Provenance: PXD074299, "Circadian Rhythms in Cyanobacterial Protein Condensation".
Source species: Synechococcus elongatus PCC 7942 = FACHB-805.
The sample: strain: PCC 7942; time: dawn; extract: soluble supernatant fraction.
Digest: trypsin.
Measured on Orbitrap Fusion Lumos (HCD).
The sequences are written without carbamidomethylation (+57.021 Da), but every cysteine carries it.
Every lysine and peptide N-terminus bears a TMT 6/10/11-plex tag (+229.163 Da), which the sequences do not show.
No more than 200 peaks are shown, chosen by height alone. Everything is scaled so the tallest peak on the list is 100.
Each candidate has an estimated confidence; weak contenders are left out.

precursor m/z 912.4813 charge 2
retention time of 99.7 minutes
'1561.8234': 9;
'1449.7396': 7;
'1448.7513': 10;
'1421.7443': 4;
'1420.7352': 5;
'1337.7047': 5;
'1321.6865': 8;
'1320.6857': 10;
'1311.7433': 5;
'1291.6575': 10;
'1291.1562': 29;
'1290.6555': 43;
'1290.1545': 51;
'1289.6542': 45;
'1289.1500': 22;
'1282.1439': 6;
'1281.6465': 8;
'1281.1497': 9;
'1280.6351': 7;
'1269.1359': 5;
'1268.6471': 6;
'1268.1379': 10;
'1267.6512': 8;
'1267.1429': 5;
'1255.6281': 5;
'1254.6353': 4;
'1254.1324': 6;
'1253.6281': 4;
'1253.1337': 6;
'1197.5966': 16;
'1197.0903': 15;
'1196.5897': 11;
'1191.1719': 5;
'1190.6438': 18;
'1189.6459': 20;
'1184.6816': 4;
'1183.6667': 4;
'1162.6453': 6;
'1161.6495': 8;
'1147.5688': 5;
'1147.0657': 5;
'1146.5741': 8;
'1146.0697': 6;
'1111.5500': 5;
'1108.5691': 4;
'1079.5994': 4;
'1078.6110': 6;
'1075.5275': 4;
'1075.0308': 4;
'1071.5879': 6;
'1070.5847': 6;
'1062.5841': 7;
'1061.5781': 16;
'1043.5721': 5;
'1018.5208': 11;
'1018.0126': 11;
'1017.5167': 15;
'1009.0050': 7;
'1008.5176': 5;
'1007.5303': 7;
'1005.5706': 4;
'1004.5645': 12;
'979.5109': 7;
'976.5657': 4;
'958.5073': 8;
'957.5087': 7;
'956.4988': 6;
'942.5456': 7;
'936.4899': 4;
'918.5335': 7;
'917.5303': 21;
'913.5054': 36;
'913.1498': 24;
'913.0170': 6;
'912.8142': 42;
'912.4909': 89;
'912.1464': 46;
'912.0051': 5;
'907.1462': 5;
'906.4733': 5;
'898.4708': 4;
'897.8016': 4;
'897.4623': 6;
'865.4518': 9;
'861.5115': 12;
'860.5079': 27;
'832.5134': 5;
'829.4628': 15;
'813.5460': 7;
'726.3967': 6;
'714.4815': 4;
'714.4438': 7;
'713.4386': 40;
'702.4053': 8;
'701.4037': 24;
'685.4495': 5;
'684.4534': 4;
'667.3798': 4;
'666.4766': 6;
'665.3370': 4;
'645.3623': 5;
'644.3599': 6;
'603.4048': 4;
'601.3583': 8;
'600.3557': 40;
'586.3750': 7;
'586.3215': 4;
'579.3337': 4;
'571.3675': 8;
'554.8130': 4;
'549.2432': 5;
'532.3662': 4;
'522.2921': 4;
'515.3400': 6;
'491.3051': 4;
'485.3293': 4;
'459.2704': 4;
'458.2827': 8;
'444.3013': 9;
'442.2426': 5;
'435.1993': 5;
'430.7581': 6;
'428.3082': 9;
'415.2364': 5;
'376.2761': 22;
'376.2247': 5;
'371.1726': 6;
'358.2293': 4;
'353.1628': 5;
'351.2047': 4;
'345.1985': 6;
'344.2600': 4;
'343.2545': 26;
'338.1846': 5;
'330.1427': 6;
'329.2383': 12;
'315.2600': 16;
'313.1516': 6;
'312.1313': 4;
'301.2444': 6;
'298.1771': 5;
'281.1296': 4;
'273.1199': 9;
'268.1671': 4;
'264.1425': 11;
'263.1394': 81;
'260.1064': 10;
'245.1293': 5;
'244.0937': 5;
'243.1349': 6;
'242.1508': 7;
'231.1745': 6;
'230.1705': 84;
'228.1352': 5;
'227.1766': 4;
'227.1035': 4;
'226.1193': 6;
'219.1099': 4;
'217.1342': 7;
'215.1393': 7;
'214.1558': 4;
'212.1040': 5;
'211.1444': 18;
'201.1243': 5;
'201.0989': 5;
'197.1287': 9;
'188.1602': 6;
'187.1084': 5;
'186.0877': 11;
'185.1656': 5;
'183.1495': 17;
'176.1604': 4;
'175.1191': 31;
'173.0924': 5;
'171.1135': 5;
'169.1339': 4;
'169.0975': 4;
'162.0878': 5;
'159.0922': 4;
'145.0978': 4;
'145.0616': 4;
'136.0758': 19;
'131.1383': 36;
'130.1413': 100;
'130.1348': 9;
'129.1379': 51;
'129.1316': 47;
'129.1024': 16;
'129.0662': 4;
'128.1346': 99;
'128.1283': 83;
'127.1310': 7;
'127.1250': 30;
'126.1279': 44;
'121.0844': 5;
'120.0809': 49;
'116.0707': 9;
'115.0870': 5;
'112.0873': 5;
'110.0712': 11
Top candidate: VVGDLFGSGQMQLPF
Chance of being right: 0.99
Modified residues: only the fixed ones; Elemental formula: C81[13C]4H131N18[15N]O23S; Mass error: -0.5 ppm; Intensity explained: 48%; Cleavages seen: 13 of 14; Measured neutral mass: 1822.948 Da; Termini: one end was not made by the enzyme; Residues the ladder does not order: P14-F15
What each peak is: 120.0809: immonium F | 121.0844: immonium F 13C | 126.1279: reporter ion | 127.1250: reporter ion | 127.1310: reporter ion | 128.1283: reporter ion | 128.1346: reporter ion | 129.1316: reporter ion | 129.1379: reporter ion | 130.1348: reporter ion | 130.1413: reporter ion | 131.1383: reporter ion | 230.1705: cleaved tag | 231.1745: cleaved tag 13C | 245.1293: y2-H2O | 263.1394: y2 | 264.1425: y2 13C | 273.1199: int SGQ | 301.2444: a1 | 329.2383: b1 | 330.1427: int GSGQ | 376.2247: y3 | 428.3082: b2 | 485.3293: b3 | 600.3557: b4 | 601.3583: b4 13C | 685.4495: a5 | 713.4386: b5 | 714.4438: b5 13C | 832.5134: a6 | 860.5079: b6 | 861.5115: b6 13C | 912.4909: precursor 2+ | 917.5303: b7 | 918.5335: b7 13C | 976.5657: a8 | 1004.5645: b8 | 1005.5706: b8 13C | 1043.5721: b9-H2O | 1061.5781: b9 | 1062.5841: b9 13C | 1161.6495: a10 | 1162.6453: a10 13C | 1189.6459: b10 | 1190.6438: b10 13C | 1320.6857: b11 | 1321.6865: b11 13C | 1420.7352: a12 | 1421.7443: a12 13C | 1448.7513: b12 | 1449.7396: b12 13C | 1561.8234: b13